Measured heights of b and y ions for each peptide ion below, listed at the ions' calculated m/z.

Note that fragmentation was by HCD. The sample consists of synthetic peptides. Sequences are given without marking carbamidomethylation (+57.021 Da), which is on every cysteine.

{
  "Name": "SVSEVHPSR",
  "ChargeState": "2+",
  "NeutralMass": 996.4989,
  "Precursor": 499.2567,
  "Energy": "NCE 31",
  "mz_values": [175.119, 187.108, 248.635, 262.151, 274.140, 298.169, 359.204, 362.690, 403.182, 406.206, 455.741, 496.263, 502.251, 595.331, 639.310, 724.374, 811.406],
  "intensity_values": [360, 330, 80, 50, 70, 90, 590, 70, 110, 700, 60, 570, 40, 270, 100, 150, 1000],
  "annotation": ["y1", "b2", "y4²⁺", "y2", "b3", "y5²⁺", "y3", "y6²⁺", "b4", "y7²⁺", "y8²⁺", "y4", "b5", "y5", "b6", "y6", "y7"]
}

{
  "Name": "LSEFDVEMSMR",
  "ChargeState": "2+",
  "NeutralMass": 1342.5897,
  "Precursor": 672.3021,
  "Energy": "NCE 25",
  "mz_values": [175.119, 201.123, 306.159, 330.166, 393.191, 477.234, 507.723, 524.232, 572.244, 592.261, 615.760, 653.275, 691.330, 752.343, 820.372, 867.370, 951.413, 1014.438, 1143.481, 1230.513],
  "intensity_values": [90, 400, 70, 260, 300, 110, 50, 410, 90, 160, 90, 940, 70, 570, 20, 1000, 10, 990, 560, 390],
  "annotation": ["y1", "b2", "y2", "b3", "y3", "b4", "y8²⁺", "y4", "y9²⁺", "b5", "y10²⁺", "y5", "b6", "y6", "b7", "y7", "b8", "y8", "y9", "y10"]
}

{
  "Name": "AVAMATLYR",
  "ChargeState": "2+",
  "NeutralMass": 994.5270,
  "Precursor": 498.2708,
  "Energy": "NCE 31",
  "mz_values": [171.113, 175.119, 242.150, 338.182, 373.190, 377.699, 451.266, 552.314, 623.351, 754.392, 825.429],
  "intensity_values": [380, 70, 220, 40, 10, 10, 40, 200, 460, 330, 1000],
  "annotation": ["b2", "y1", "b3", "y2", "b4", "y6²⁺", "y3", "y4", "y5", "y6", "y7"]
}

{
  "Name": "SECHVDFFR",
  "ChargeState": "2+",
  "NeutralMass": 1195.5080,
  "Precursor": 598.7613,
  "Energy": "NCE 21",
  "mz_values": [175.119, 217.082, 322.187, 377.113, 410.709, 469.256, 490.724, 514.171, 555.245, 584.283, 613.240, 683.351, 728.267, 820.410, 980.441, 1022.404],
  "intensity_values": [120, 110, 40, 100, 90, 220, 1000, 150, 80, 460, 260, 310, 210, 290, 140, 70],
  "annotation": ["y1", "b2", "y2", "b3", "y6²⁺", "y3", "y7²⁺", "b4", "y8²⁺", "y4", "b5", "y5", "b6", "y6", "y7", "b8"]
}

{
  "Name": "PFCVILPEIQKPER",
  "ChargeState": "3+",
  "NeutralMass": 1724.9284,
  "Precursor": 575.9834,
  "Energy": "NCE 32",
  "mz_values": [175.119, 245.128, 265.158, 329.188, 385.730, 401.214, 405.159, 450.251, 498.777, 504.228, 529.309, 555.319, 611.861, 617.312, 657.368, 661.396, 730.396, 741.411, 770.452, 814.945, 899.495, 956.491, 996.547, 1109.631, 1222.715, 1321.784],
  "intensity_values": [60, 230, 20, 10, 60, 260, 270, 20, 780, 230, 180, 260, 130, 210, 250, 110, 160, 160, 150, 60, 90, 60, 1000, 170, 110, 20],
  "annotation": ["y1", "b2", "y4²⁺", "y5²⁺", "y6²⁺", "y3", "b3", "y7²⁺", "y8²⁺", "b4", "y4", "y9²⁺", "y10²⁺", "b5", "y5", "y11²⁺", "b6", "y12²⁺", "y6", "y13²⁺", "y7", "b8", "y8", "y9", "y10", "y11"]
}

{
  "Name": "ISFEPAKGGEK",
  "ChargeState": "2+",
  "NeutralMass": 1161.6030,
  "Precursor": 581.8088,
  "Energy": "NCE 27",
  "mz_values": [147.113, 201.123, 343.695, 348.192, 390.198, 408.217, 477.234, 481.751, 518.293, 525.267, 589.330, 686.383, 815.426, 962.494, 1016.505, 1049.526],
  "intensity_values": [40, 150, 110, 40, 70, 30, 100, 280, 40, 580, 40, 1000, 200, 290, 40, 250],
  "annotation": ["y1", "b2", "y7²⁺", "b3", "y4", "y8²⁺", "b4", "y9²⁺", "y5", "y10²⁺", "y6", "y7", "y8", "y9", "b10", "y10"]
}

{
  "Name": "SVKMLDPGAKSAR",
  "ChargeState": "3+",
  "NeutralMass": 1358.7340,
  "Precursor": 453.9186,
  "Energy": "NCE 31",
  "mz_values": [175.119, 187.108, 295.174, 315.203, 333.188, 343.701, 401.214, 446.243, 457.756, 461.283, 523.277, 532.320, 559.327, 587.324, 589.342, 674.354, 686.394, 801.421],
  "intensity_values": [40, 20, 50, 10, 40, 1000, 20, 40, 20, 40, 40, 40, 10, 70, 110, 80, 80, 10],
  "annotation": ["y1", "b2", "y6²⁺", "b3", "y3", "y7²⁺", "y8²⁺", "b4", "y9²⁺", "y4", "y10²⁺", "y5", "b5", "y11²⁺", "y6", "b6", "y7", "y8"]
}

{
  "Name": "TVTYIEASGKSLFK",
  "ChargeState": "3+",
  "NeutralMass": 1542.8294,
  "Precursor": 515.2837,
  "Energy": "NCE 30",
  "mz_values": [147.113, 201.123, 204.136, 294.181, 302.171, 383.727, 407.265, 419.245, 483.766, 494.297, 540.308, 621.840, 672.364, 679.414, 721.898, 766.446, 837.483, 966.525, 1079.609],
  "intensity_values": [210, 590, 20, 100, 60, 30, 10, 80, 120, 80, 490, 240, 1000, 110, 30, 190, 300, 390, 240],
  "annotation": ["y1", "b2", "y3²⁺", "y2", "b3", "y7²⁺", "y3", "y8²⁺", "y9²⁺", "y4", "y10²⁺", "y11²⁺", "y12²⁺", "y6", "y13²⁺", "y7", "y8", "y9", "y10"]
}

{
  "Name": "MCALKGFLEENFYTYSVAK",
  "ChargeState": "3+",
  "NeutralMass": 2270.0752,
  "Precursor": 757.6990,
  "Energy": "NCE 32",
  "mz_values": [147.113, 218.150, 292.078, 317.218, 363.116, 404.250, 476.200, 567.314, 590.280, 647.302, 661.316, 668.361, 720.836, 808.384, 831.425, 921.469, 978.493, 990.509, 1050.511, 1092.536, 1179.554, 1221.579, 1293.597],
  "intensity_values": [270, 280, 360, 190, 520, 370, 110, 360, 110, 110, 180, 980, 130, 300, 1000, 260, 370, 70, 200, 230, 150, 140, 160],
  "annotation": ["y1", "y2", "b2", "y3", "b3", "y4", "b4", "y5", "b10²⁺", "b11²⁺", "b6", "y6", "b12²⁺", "b7", "y7", "b8", "y8", "y17²⁺", "b9", "y9", "b10", "y10", "b11"]
}

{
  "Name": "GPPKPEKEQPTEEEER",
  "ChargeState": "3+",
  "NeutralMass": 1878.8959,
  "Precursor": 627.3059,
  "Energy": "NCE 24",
  "mz_values": [155.081, 175.119, 252.134, 304.162, 380.229, 432.235, 433.204, 445.199, 496.264, 509.228, 544.790, 562.247, 573.749, 595.314, 637.797, 659.836, 691.289, 724.357, 734.420, 750.844, 788.878, 792.337, 814.892, 853.399, 863.418, 889.390, 991.521, 1017.448, 1146.491, 1500.681],
  "intensity_values": [240, 40, 70, 180, 70, 20, 30, 240, 290, 20, 40, 60, 70, 70, 30, 50, 50, 30, 30, 740, 250, 50, 140, 80, 1000, 380, 80, 30, 20, 20],
  "annotation": ["b2", "y1", "b3", "y2", "b4", "b8²⁺", "y3", "y7²⁺", "b9²⁺", "y8²⁺", "b10²⁺", "y4", "y9²⁺", "b11²⁺", "y10²⁺", "b12²⁺", "y5", "b13²⁺", "b7", "y12²⁺", "b14²⁺", "y6", "y13²⁺", "b15²⁺", "y14²⁺", "y7", "b9", "y8", "y9", "y12"]
}

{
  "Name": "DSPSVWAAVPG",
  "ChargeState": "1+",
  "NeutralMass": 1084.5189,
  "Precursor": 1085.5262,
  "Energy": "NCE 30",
  "mz_values": [173.092, 203.066, 272.160, 300.119, 343.198, 387.151, 486.219, 600.314, 672.299, 743.336, 814.373, 913.441, 1010.494],
  "intensity_values": [130, 40, 20, 50, 60, 120, 220, 50, 280, 500, 1000, 430, 10],
  "annotation": ["y2", "b2", "y3", "b3", "y4", "b4", "b5", "y6", "b6", "b7", "b8", "b9", "b10"]
}

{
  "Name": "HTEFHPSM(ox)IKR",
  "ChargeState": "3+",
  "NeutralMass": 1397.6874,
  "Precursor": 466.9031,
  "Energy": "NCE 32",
  "mz_values": [175.119, 239.114, 282.170, 303.214, 325.686, 326.646, 368.156, 374.213, 416.298, 418.688, 442.742, 492.206, 515.225, 563.333, 580.798, 612.795, 631.322, 650.365, 652.284, 747.418, 884.477],
  "intensity_values": [614, 318, 45, 114, 114, 273, 159, 1000, 182, 68, 136, 68, 841, 136, 68, 23, 250, 409, 545, 841, 45],
  "annotation": ["y1", "b2", "y4²⁺", "y2", "y5²⁺", "b5²⁺", "b3", "y6²⁺", "y3", "b7²⁺", "y7²⁺", "b8²⁺", "b4", "y4", "y9²⁺", "b10²⁺", "y10²⁺", "y5", "b5", "y6", "y7"]
}